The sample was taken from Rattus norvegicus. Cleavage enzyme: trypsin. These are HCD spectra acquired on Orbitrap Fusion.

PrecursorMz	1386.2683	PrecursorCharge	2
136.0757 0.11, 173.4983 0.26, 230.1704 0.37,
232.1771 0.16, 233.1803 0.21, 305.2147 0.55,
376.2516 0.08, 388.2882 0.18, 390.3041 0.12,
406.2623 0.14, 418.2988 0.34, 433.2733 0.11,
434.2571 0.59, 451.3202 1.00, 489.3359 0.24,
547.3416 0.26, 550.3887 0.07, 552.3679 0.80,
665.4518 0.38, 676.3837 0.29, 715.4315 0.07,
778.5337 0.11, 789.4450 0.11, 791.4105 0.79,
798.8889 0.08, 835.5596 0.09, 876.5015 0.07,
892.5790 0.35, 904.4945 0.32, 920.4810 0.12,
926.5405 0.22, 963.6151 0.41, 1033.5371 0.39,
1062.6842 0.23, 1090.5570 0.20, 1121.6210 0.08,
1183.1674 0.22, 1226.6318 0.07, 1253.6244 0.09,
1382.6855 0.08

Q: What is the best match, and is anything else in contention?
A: {"(+304.21)-ELEDLEGYQNTIVAGGLITK(+304.21)": "99%"}

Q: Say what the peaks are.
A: 451.3202 -> y1, 552.3679 -> y2, 791.4105 -> b4, 434.2571 -> b1, 305.2147 -> cleaved tag, 963.6151 -> y7, 1033.5371 -> b6, 665.4518 -> y3, 892.5790 -> y6, 904.4945 -> b5, 676.3837 -> b3, 547.3416 -> b2, 1062.6842 -> y8, 1090.5570 -> b7, 406.2623 -> a1, 778.5337 -> y4, 136.0757 -> Imm-Y, 835.5596 -> y5, 1253.6244 -> b8, 876.5015 -> a5

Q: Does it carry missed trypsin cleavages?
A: Count: 0.